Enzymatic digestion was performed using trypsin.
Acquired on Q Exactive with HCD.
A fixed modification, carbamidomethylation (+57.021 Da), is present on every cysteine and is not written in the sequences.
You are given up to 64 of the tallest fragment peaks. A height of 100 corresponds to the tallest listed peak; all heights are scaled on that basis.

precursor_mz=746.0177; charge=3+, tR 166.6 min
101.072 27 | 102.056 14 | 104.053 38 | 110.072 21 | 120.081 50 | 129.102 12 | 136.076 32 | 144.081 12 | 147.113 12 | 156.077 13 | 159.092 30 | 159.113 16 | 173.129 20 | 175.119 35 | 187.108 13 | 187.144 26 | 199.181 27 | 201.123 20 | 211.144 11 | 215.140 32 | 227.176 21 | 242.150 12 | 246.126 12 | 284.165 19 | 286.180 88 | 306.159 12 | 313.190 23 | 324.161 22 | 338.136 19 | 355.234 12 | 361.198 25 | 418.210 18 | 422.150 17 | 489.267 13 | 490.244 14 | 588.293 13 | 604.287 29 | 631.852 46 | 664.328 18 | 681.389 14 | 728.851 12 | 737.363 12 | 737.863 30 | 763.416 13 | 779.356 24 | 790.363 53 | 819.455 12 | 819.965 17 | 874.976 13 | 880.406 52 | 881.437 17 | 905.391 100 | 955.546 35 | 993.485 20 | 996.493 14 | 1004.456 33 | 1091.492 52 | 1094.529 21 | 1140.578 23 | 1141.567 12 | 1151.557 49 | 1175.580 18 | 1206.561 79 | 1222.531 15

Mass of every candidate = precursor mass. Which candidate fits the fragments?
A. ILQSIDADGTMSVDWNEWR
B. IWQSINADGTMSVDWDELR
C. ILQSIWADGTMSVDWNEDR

ILQSIDADGTMSVDWNEWR, listed as A. The matched b and y ions number 11 for A, 1 for B and 3 for C.

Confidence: confident
Fragment assignments:
175.12,y1+
361.20,y2+
490.24,y3+
604.29,y4+
790.36,y5+
905.39,y6+
1004.46,y7+
1091.49,y8+
1222.53,y9+
227.18,b2+
355.23,b3+
996.49,b10-H2O+
199.18,a2+
101.07,Q immonium
102.06,E immonium
104.05,M immonium
159.09,W immonium